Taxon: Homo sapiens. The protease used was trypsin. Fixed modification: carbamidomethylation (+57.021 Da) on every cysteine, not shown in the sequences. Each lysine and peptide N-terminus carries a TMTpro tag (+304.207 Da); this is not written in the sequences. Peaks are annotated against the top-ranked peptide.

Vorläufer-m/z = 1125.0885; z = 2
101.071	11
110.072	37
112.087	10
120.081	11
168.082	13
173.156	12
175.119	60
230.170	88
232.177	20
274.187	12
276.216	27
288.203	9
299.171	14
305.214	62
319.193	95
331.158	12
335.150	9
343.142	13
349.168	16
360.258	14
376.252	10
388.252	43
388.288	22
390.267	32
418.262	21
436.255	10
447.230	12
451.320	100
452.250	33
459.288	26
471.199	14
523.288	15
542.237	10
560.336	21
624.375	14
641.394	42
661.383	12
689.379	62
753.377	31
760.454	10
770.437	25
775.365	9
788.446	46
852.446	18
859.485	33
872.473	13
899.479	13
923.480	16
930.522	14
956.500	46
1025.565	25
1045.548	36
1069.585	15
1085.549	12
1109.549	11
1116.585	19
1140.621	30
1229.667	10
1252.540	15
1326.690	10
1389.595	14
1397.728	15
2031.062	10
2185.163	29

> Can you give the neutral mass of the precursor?
In daltons, 2248.162, from (m/z − 1.00728) × 2.

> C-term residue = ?
Residue: lysine (K).

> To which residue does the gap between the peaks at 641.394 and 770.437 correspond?
For a gap of 129.043, the match is glutamate (E), with residue mass 129.043.

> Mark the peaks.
{"451.32": "y1+", "641.39": "y2+", "770.44": "y3+", "899.48": "y4+", "956.50": "y5+", "1069.59": "y6+", "1140.62": "y7+", "1326.69": "y9+", "1397.73": "y10+", "452.25": "b1+", "523.29": "b2+", "753.38": "b4+", "852.45": "b5+", "923.48": "b6+", "1109.55": "b8+", "459.29": "b2-CH4SO+", "560.34": "b3-CH4SO+", "689.38": "b4-CH4SO+", "788.45": "b5-CH4SO+", "859.49": "b6-CH4SO+", "930.52": "b7-CH4SO+", "1045.55": "b8-CH4SO+", "1116.59": "b9-CH4SO+", "1229.67": "b10-CH4SO+", "305.21": "intact tag"}

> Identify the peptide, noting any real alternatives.
M[+15.9949]ATEVAADALGEEW[+3.9949]K 90%

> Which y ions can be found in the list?
y1, y2, y3, y4, y5, y6, y7, y9 and y10.

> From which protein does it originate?
Small ribosomal subunit protein eS6 (RPS6, P62753), residues 32 to 46.

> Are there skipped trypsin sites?
Count: 0.